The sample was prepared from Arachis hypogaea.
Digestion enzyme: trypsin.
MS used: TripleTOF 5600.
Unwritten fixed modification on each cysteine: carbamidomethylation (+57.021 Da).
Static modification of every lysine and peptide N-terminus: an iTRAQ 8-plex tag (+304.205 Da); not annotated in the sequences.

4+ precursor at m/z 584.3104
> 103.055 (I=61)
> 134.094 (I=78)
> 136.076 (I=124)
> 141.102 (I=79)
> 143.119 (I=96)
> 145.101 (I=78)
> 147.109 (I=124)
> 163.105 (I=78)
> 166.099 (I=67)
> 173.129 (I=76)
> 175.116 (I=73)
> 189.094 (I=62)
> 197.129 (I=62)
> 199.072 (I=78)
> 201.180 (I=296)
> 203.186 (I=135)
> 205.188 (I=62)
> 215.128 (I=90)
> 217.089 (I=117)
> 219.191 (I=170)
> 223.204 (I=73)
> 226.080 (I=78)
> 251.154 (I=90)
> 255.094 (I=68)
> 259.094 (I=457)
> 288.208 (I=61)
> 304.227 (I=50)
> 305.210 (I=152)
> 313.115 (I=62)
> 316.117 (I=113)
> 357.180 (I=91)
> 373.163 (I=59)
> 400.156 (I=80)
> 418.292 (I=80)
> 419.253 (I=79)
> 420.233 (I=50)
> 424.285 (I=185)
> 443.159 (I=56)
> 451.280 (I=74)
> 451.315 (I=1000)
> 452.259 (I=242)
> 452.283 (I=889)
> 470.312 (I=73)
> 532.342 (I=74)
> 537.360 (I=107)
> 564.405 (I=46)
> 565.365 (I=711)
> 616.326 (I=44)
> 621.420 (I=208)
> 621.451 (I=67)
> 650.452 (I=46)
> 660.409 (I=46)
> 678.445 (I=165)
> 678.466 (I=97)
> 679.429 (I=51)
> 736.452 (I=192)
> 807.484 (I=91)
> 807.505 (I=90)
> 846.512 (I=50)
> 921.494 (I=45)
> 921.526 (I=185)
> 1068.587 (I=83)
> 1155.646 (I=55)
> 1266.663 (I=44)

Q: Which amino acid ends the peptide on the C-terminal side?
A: Lysine (K)

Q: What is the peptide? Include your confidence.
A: FILENFSENSLDGLK
Conf.: high, 99%

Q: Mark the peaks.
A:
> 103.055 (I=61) ?
> 134.094 (I=78) ?
> 136.076 (I=124) ?
> 141.102 (I=79) ?
> 143.119 (I=96) ?
> 145.101 (I=78) ?
> 147.109 (I=124) ?
> 163.105 (I=78) ?
> 166.099 (I=67) ?
> 173.129 (I=76) ?
> 175.116 (I=73) ?
> 189.094 (I=62) ?
> 197.129 (I=62) ?
> 199.072 (I=78) ?
> 201.180 (I=296) ?
> 203.186 (I=135) ?
> 205.188 (I=62) ?
> 215.128 (I=90) ?
> 217.089 (I=117) ?
> 219.191 (I=170) ?
> 223.204 (I=73) ?
> 226.080 (I=78) ?
> 251.154 (I=90) ?
> 255.094 (I=68) ?
> 259.094 (I=457) ?
> 288.208 (I=61) ?
> 304.227 (I=50) ?
> 305.210 (I=152) whole tag
> 313.115 (I=62) ?
> 316.117 (I=113) ?
> 357.180 (I=91) ?
> 373.163 (I=59) ?
> 400.156 (I=80) ?
> 418.292 (I=80) ?
> 419.253 (I=79) ?
> 420.233 (I=50) ?
> 424.285 (I=185) a1
> 443.159 (I=56) ?
> 451.280 (I=74) ?
> 451.315 (I=1000) y1
> 452.259 (I=242) ?
> 452.283 (I=889) b1
> 470.312 (I=73) ?
> 532.342 (I=74) ?
> 537.360 (I=107) a2
> 564.405 (I=46) y2
> 565.365 (I=711) b2
> 616.326 (I=44) ?
> 621.420 (I=208) y3
> 621.451 (I=67) ?
> 650.452 (I=46) a3
> 660.409 (I=46) ?
> 678.445 (I=165) b3
> 678.466 (I=97) ?
> 679.429 (I=51) ?
> 736.452 (I=192) y4
> 807.484 (I=91) b4
> 807.505 (I=90) ?
> 846.512 (I=50) ?
> 921.494 (I=45) ?
> 921.526 (I=185) b5
> 1068.587 (I=83) b6
> 1155.646 (I=55) b7
> 1266.663 (I=44) y9

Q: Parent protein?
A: Xylulose kinase (Ahy_A07g033302, A0A445C8W8), residues 398 to 412; the same sequence is also encoded elsewhere (other genes: 1).